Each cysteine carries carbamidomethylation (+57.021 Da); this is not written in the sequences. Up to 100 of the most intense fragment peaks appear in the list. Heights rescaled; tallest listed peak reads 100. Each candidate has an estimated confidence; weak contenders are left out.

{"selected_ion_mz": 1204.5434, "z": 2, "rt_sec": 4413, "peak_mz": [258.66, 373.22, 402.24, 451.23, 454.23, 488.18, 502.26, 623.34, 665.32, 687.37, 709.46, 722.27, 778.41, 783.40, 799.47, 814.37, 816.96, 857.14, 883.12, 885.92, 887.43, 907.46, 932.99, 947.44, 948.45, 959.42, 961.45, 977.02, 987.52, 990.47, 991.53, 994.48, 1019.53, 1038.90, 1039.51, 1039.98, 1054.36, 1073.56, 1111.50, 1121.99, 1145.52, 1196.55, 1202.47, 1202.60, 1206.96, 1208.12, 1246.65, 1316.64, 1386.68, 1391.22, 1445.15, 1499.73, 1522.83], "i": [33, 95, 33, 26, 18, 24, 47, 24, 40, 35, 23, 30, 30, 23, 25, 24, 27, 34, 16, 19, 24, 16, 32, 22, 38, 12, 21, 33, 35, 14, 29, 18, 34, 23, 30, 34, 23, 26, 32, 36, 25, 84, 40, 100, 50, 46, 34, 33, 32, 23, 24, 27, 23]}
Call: ESDWGFTSFM(ox)PLSELYEPTR
Confidence: fairly confident
Molecular formula: C109H154N24O36S; Theoretical neutral mass: 2407.0678 Da; Mass error: +1.8 ppm; Measured neutral mass: 2407.072 Da; Stretches of unproven order: E1-F6, T7-L12, P18-R20
Assigned peaks: 373.22 = y3, 502.26 = y4, 665.32 = y5, 722.27 = b6, 778.41 = y6, 907.46 = y7, 994.48 = y8

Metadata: Species of origin: Arabidopsis thaliana. The sample: extract: IgG bead affinity purification, in-gel tryptic digest. The digestion used trypsin. MS instrument: maXis.